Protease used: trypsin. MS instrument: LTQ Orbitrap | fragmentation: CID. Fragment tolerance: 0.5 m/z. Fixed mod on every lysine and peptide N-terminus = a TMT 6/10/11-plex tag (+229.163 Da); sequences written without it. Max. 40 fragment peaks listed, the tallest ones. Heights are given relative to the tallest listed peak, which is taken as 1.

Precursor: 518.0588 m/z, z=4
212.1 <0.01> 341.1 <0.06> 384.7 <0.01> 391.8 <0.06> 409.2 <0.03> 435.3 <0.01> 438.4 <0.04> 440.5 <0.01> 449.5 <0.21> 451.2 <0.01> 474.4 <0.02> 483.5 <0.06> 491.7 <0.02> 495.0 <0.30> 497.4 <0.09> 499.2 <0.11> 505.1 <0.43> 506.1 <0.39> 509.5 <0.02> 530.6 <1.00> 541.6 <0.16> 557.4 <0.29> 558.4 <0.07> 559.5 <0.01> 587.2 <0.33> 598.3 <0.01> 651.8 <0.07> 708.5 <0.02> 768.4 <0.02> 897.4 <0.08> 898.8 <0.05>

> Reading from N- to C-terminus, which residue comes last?
Lysine, K.

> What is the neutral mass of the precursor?
2068.206 Da, which is the difference m/z − 1.00728 multiplied by 4.

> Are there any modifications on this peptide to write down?
No.

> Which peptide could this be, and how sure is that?
TLLPNEIAIRPMDK
ID confidence: 0.99

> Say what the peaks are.
438.4 -> y5++, 495.0 -> y6++, 530.6 -> y7++, 587.2 -> y8++, 391.8 -> y8+++, 651.8 -> y9++, 708.5 -> y10++, 505.1 -> y11+++, 557.4 -> b3, 897.4 -> b6, 449.5 -> b6++, 541.6 -> b8++, 499.2 -> y11-H2O+++ or y11-NH3+++, 558.4 -> b3 13C

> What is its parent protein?
Outer kinetochore KNL1 complex subunit KNL1 (KNL1, Q8NG31), residues 1166 to 1179.

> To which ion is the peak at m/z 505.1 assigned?
m/z 505.1 = y11+++; the last 11 residues (PNEIAIRPMDK), charge 3+.

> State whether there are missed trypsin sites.
No missed sites.

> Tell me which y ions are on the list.
y5, y6, y7, y8, y9, y10 and y11.